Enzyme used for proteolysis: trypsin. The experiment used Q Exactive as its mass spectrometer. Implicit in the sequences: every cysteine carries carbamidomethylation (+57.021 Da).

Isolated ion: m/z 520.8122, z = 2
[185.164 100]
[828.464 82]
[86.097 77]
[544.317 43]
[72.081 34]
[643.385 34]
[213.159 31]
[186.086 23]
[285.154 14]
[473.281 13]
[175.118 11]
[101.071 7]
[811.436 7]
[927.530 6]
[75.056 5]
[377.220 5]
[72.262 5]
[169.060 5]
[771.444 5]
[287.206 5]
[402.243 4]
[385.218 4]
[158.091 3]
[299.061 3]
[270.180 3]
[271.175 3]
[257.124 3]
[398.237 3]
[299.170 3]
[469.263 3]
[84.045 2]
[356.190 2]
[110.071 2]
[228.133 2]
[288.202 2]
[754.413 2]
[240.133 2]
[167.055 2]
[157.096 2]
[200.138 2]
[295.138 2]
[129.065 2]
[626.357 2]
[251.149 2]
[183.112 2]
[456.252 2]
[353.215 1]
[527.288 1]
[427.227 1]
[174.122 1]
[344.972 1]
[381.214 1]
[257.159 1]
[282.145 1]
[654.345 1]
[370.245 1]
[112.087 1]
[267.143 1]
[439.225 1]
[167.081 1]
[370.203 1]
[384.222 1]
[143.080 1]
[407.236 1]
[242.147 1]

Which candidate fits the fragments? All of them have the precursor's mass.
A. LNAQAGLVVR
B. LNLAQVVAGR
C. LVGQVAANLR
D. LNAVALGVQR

Answer: C
The counts of b and y ions that match are 5 for A, 4 for B, 12 for C and 7 for D.

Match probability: 0.99
Assigned peaks: 175.118 y1, 288.202 y2, 402.243 y3, 473.281 y4, 544.317 y5, 643.385 y6, 771.444 y7, 828.464 y8, 927.530 y9, 213.159 b2, 270.180 b3, 398.237 b4, 158.091 y1-17, 271.175 y2-17, 385.218 y3-17, 456.252 y4-17, 527.288 y5-17, 626.357 y6-17, 754.413 y7-17, 811.436 y8-17, 381.214 b4-17, 185.164 a2, 370.245 a4, 143.080 internal AA, 157.096 internal VG, 186.086 internal GQ, 200.138 internal QV-28, 228.133 internal QV, 242.147 internal VAA, 257.124 internal AAN, 285.154 internal VGQ, 299.170 internal QVA, 356.190 internal GQVA, 370.203 internal QVAA, 384.222 internal VGQV, 72.081 V immonium, 84.045 Q-17 immonium, 86.097 L/I immonium, 101.071 Q immonium, 112.087 R-17 immonium